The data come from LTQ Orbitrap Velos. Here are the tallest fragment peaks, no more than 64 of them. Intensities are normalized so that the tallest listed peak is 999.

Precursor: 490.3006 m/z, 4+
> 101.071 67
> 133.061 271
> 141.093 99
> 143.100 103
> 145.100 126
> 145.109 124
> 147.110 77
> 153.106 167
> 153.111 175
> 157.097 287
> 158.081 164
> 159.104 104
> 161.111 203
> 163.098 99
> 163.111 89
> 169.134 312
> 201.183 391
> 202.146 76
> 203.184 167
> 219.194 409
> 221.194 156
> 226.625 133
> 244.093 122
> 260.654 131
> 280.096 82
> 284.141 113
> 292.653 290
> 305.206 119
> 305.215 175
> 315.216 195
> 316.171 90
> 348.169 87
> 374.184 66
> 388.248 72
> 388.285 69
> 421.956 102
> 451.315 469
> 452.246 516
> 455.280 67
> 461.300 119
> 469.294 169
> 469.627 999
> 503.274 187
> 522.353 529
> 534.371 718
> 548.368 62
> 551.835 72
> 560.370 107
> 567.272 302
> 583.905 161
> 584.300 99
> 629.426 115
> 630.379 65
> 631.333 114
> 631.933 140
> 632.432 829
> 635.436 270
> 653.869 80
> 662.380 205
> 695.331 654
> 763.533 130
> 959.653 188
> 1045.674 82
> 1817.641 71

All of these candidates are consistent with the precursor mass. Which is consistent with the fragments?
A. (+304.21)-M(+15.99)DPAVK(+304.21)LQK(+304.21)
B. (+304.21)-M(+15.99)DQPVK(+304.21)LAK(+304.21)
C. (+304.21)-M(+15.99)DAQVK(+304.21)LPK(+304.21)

B fits best. Matched b and y ions per candidate: 3 for A, 11 for B and 4 for C.

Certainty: 99%
Peaks accounted for:
632.432 → y6^2+
534.371 → y4^2+
695.331 → b3
522.353 → y2
452.246 → b1
451.315 → y1
567.272 → b2
635.436 → y3
662.380 → b6^2+
503.274 → b2-CH4SO
305.215 → intact tag
583.905 → y5^2+
629.426 → int PVK(+304.21)
631.333 → b3-CH4SO
421.956 → y6^3+
653.869 → b6-NH3^2+
101.071 → immonium Q